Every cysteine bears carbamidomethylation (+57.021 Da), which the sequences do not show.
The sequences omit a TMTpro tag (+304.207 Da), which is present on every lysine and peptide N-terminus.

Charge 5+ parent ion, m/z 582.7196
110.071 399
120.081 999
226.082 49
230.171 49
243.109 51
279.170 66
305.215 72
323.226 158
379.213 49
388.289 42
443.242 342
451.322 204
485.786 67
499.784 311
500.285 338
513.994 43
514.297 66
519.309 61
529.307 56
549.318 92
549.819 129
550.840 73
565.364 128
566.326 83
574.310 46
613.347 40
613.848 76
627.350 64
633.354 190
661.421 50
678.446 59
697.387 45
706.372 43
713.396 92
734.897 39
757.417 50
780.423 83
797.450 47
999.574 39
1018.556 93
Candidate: VDNFVANHLATHTWSPHLNK (prob. 90%)
Modifications: only the fixed ones
Molecular formula: C120[13C]14H203N33[15N]4O35
Error: +0.8 ppm
Bond coverage: 6 of 19
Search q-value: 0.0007
Source protein: Biorientation of chromosomes in cell division protein 1-like 1 (BOD1L1, Q8NFC6)
Protein positions: 91-110
Order not shown by the fragments: V1-D2, V5-H17
Identified fragments:
110.07	imm(H)
120.08	imm(F)
305.22	intact tag
451.32	y1
519.31	b2
565.36	y2
633.35	b3
661.42	y3-NH3
678.45	y3
734.90	b11-H2O^2
780.42	b4

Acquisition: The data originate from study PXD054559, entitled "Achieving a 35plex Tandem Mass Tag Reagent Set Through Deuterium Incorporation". This sample is of Homo sapiens origin. The sample: material: cells. The proteins underwent trypsin digestion. MS2 fragmentation method: HCD.